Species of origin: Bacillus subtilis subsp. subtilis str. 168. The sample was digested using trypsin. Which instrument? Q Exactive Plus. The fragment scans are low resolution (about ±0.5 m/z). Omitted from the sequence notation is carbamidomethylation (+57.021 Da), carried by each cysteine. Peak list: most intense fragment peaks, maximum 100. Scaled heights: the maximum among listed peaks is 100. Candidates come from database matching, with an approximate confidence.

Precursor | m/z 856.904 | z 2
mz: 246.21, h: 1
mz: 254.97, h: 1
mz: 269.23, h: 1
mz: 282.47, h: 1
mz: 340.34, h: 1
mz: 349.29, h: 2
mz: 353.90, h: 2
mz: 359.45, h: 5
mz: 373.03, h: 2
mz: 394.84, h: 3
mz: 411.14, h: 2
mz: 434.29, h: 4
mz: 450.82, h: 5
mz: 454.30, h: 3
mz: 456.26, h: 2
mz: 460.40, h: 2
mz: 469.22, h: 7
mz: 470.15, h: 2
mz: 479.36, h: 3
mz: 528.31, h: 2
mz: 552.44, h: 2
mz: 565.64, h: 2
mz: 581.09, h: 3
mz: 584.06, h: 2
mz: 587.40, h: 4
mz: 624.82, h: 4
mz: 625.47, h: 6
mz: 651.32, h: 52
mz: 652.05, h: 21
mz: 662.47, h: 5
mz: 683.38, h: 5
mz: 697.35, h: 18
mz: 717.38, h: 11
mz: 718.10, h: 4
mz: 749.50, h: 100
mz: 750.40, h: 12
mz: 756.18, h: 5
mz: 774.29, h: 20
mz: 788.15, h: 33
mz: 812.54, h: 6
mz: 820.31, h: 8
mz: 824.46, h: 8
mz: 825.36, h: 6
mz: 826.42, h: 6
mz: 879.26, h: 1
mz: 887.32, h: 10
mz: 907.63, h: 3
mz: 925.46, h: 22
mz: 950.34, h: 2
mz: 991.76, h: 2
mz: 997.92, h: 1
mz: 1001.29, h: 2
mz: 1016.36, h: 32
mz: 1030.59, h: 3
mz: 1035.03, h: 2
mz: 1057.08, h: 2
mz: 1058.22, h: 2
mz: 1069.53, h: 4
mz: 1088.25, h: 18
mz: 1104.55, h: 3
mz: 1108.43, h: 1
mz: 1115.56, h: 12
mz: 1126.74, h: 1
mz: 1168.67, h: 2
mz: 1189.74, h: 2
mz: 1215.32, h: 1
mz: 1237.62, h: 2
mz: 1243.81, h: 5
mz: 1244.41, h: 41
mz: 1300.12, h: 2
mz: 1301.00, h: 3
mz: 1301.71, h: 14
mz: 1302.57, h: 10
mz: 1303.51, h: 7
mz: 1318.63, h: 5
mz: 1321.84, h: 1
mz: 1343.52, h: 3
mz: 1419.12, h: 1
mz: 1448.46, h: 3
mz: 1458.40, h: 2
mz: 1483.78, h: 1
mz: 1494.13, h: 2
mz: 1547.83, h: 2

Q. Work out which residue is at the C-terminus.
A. The residue is phenylalanine (F).

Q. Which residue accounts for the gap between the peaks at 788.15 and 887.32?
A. Delta = 99.17; match: valine (V) (residue mass 99.07).

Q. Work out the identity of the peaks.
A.
- 625.47: y6
- 788.15: y7
- 887.32: y8
- 1016.36: y9
- 1115.56: y10
- 1244.41: y11
- 1343.52: y12
- 469.22: b5
- 697.35: b7
- 826.42: b8
- 925.46: b9
- 1088.25: b10
- 1189.74: b11
- 1318.63: b12
- 581.09: b6-NH3
- 907.63: b9-H2O
- 1301.71: b12-NH3
- 470.15: b5 isotope
- 1302.57: b12-NH3 isotope

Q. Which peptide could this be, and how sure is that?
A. GNPTVEVEVYTETGAF
Conf.: 99%

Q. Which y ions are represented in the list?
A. y6, y7, y8, y9, y10, y11 and y12.

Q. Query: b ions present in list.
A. b5, b7, b8, b9, b10, b11 and b12.

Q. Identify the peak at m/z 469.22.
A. m/z 469.22 is b5: the first 5 residues (GNPTV), charge 1+.

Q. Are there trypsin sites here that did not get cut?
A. No missed cleavages.